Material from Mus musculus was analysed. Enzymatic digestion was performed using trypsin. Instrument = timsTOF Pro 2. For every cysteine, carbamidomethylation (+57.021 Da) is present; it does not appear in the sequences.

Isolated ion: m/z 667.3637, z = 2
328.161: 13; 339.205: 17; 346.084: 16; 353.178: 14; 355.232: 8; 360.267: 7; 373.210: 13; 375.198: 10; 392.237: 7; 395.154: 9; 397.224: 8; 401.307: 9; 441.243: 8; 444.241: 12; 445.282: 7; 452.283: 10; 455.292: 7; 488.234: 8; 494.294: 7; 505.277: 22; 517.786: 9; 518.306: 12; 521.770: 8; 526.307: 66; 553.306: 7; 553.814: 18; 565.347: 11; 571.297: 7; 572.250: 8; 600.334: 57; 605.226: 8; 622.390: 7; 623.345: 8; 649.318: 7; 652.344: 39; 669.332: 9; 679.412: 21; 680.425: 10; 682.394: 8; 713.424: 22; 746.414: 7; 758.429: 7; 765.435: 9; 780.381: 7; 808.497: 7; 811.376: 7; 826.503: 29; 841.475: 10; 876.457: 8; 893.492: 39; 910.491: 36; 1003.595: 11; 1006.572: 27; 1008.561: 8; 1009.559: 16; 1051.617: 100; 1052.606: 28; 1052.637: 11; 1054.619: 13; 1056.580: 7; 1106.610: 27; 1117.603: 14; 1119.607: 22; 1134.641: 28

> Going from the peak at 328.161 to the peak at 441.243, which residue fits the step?
Peak-to-peak difference 113.082; matches leucine or isoleucine (L/I), residue mass 113.084.

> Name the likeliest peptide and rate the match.
1. AQQLQIFNLMK	secure, 99%

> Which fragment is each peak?
b(3) at 328.16, internal LQI at 355.23, b(4) at 441.24, y(4) at 505.28, y(10)-NH3++ at 623.35, y(5) at 652.34, b(6) at 682.39, y(6) at 765.44, y(7)-NH3 at 876.46, y(7) at 893.49, y(8) at 1006.57, b(9) at 1056.58, y(9)-NH3 at 1117.60, y(9) at 1134.64
Likely also present: GLIPQLIGVAPEK, 2+, precursor 667.90. Ions: y(4) at 444.24, y(6) at 600.33, b(6) at 622.39, y(8) at 826.50, y(10) at 1051.62